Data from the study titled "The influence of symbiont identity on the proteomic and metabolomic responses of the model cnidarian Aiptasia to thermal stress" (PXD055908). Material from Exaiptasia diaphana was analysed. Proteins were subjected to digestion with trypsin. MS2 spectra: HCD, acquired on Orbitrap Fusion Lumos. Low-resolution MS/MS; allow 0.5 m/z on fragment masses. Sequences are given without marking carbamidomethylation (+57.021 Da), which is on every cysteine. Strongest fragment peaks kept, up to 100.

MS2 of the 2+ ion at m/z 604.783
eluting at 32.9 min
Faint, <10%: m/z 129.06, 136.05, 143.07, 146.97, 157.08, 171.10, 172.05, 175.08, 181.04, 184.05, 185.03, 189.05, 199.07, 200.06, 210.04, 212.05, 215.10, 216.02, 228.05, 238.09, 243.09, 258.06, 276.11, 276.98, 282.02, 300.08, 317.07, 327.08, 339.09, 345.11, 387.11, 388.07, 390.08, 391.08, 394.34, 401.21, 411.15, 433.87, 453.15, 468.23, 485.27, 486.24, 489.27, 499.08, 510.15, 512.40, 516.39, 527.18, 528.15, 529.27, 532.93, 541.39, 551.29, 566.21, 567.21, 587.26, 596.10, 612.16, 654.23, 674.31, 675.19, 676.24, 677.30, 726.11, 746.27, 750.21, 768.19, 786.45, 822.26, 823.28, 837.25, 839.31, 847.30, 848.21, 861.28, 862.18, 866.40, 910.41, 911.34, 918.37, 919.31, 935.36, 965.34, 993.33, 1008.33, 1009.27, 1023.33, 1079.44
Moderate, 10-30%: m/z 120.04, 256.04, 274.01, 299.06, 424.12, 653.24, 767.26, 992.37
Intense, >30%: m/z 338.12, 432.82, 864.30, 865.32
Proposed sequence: ESGAPNSLDYR
Estimated probability: 0.99
Modified residues: none; Formula: C50H77N15O20; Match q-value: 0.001; Taxon: Exaiptasia diaphana; Observed mass: 1207.551 Da
Fragment matches:
136.05 → immonium Y
175.08 → y1
189.05 → a2
199.07 → b2-H2O
256.04 → b3-H2O
274.01 → b3
317.07 → a4
338.12 → y2
345.11 → b4
424.12 → b5-H2O
432.82 → y7^2
453.15 → y3
566.21 → y4
653.24 → y5
654.23 → y5 M+1
767.26 → y6
768.19 → y6 M+1
847.30 → y7-NH3
848.21 → y7-NH3 M+1
864.30 → y7
865.32 → y7 M+1
918.37 → y8-NH3
935.36 → y8
992.37 → y9
993.33 → y9 M+1
1079.44 → y10